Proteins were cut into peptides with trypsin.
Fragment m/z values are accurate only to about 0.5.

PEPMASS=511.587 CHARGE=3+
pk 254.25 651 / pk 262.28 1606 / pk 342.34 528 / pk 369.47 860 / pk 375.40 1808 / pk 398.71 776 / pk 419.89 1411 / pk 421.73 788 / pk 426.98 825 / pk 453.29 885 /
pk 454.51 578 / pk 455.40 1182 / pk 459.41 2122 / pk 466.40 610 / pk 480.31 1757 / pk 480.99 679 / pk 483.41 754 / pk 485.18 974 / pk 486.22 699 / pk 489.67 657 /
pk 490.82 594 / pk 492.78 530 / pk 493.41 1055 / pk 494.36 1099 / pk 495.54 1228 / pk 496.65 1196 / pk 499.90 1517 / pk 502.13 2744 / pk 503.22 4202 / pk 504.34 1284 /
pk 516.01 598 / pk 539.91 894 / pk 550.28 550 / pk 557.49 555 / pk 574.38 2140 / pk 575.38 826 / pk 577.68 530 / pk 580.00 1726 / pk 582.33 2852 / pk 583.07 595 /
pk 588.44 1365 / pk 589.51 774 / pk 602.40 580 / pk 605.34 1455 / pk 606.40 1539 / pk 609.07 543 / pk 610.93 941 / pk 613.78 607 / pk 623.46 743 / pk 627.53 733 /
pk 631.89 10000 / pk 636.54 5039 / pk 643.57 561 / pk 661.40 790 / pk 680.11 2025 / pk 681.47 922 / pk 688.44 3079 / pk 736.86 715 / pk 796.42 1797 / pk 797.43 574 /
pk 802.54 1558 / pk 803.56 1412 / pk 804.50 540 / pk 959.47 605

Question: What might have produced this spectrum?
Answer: {"HFGLPEDYAQLSR": 0.99}

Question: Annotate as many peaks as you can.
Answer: {"262.28": "y2 +SR", "375.40": "y3 +L", "503.22": "y4 +Q", "574.38": "y5 +A", "369.47": "y6(2+) +Y", "426.98": "y7(2+) +D", "539.91": "y9(2+) +PE", "342.34": "b3 +HFG", "455.40": "b4 +L", "681.47": "b6 +PE", "796.42": "b7 +D", "398.71": "b7(2+)", "959.47": "b8 +Y", "480.31": "b8(2+)", "516.01": "b9(2+) +A", "580.00": "b10(2+) +Q", "636.54": "b11(2+) +L", "680.11": "b12(2+) +S", "504.34": "y4+i", "575.38": "y5+i", "797.43": "b7+i"}